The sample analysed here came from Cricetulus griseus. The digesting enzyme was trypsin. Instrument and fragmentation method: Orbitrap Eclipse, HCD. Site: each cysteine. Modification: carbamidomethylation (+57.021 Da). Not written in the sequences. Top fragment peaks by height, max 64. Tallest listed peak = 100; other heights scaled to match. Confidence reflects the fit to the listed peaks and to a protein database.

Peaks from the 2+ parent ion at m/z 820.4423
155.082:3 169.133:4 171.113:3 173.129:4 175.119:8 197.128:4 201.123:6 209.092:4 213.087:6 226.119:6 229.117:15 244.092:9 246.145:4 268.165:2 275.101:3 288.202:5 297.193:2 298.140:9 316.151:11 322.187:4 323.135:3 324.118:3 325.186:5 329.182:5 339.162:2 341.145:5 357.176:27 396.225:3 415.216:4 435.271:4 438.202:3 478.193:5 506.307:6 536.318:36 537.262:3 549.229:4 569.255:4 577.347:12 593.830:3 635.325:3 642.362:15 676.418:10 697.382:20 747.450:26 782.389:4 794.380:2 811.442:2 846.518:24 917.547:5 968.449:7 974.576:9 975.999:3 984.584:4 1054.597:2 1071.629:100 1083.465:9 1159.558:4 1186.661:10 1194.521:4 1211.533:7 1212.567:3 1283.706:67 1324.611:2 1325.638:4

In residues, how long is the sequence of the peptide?
It contains 16 residues.

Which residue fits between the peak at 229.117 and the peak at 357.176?
The gap equals 128.059 and corresponds to glutamine (Q), which has a residue mass of 128.059.

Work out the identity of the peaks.
175.119 = y1 | 322.187 = y2 | 435.271 = y3 | 506.307 = y4 | 577.347 = y5 | 676.418 = y6 | 747.450 = y7 | 846.518 = y8 | 917.547 = y9 | 974.576 = y10 | 1071.629 = y11 | 536.318 = y11++ | 1186.661 = y12 | 593.830 = y12++ | 1283.706 = y13 | 642.362 = y13++ | 229.117 = b2 | 357.176 = b3 | 569.255 = b5 | 1054.597 = y11-NH3 | 697.382 = y14-H2O++ | 339.162 = b3-H2O | 201.123 = a2 | 329.182 = a3 | 811.442 = precursor-H2O++ | 155.082 = internal PG | 171.113 = internal AV | 213.087 = internal PD | 226.119 = internal QP | 244.092 = internal DQ | 325.186 = internal PGAV | 341.145 = internal DQP | 396.225 = internal PGAVA | 537.262 = internal PDPGAV

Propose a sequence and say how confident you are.
LDQPDPGAVAVAAIFR (99%)

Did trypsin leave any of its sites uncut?
Missed cleavages: none.

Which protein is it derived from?
Triokinase/FMN cyclase (Tkfc, G3II70), residues 552 to 567 (not unique: other genes encoding it, 1).

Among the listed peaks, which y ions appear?
y1, y2, y3, y4, y5, y6, y7, y8, y9, y10, y11, y12 and y13.